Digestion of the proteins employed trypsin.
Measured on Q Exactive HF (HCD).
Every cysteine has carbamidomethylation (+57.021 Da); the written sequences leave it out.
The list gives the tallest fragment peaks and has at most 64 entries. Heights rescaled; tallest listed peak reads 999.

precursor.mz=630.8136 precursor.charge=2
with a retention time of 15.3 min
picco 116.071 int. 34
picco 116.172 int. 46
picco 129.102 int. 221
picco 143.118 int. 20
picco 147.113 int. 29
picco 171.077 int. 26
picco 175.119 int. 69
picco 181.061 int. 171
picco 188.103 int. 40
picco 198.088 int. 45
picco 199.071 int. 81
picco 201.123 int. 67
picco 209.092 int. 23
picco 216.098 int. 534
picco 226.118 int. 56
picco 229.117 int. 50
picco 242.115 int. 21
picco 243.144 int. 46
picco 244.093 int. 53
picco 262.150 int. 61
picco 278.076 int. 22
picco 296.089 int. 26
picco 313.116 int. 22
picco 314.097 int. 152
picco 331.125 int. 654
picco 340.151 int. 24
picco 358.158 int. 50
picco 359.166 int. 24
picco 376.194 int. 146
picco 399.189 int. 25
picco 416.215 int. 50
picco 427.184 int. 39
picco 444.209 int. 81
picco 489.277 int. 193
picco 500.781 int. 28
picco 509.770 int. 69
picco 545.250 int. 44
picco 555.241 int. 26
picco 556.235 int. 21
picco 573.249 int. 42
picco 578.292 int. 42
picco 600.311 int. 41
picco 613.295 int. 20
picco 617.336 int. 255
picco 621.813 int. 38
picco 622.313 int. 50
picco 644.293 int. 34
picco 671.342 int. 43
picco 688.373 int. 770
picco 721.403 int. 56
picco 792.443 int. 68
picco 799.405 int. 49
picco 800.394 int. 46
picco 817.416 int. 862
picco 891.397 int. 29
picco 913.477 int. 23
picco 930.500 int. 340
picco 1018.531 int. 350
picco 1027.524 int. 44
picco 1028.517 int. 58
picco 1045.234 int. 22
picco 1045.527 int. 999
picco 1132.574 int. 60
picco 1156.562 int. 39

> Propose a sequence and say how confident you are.
SQDLEAQLNSR [99%]

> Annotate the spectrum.
1045.527 = y9 | 817.416 = y7 | 688.373 = y6 | 331.125 = b3 | 216.098 = b2 | 930.500 = y8 | 617.336 = y5 | 489.277 = y4 | 314.097 = b3-NH3 | 376.194 = y3 | 444.209 = b4 | 199.071 = b2-NH3 | 175.119 = y1 | 201.123 = int. DL-CO | 262.150 = y2 | 244.093 = int. QD | 229.117 = int. DL | 358.158 = int. DLE | 416.215 = a4 | 622.313 = precursor-H2O(2+) 13C | 799.405 = y7-H2O | 800.394 = y7-NH3 | 198.088 = b2-H2O | 1027.524 = y9-H2O | 671.342 = y6-NH3 | 573.249 = b5 | 578.292 = y10-H2O(2+) | 600.311 = y5-NH3 | 188.103 = a2 | 1156.562 = y10-NH3 | 427.184 = b4-NH3 | 621.813 = precursor-H2O(2+) | 644.293 = b6 | 555.241 = b5-H2O | 340.151 = int. DLE-H2O | 359.166 = y3-NH3 | 913.477 = y8-NH3 | 313.116 = b3-H2O

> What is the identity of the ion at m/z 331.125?
m/z 331.125 is assigned as b3, that is, the first 3 residues (SQD), charge 1+.

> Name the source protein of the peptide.
long-chain-fatty-acid--CoA ligase (F2P81_009300, A0A6A4SUB2), residues 134 to 144 (not unique: other genes encoding it, 1).

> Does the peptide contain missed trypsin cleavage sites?
Missed cleavages: none.

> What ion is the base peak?
Peak m/z 1045.527 -> y9: the last 9 residues (DLEAQLNSR), charge 1+.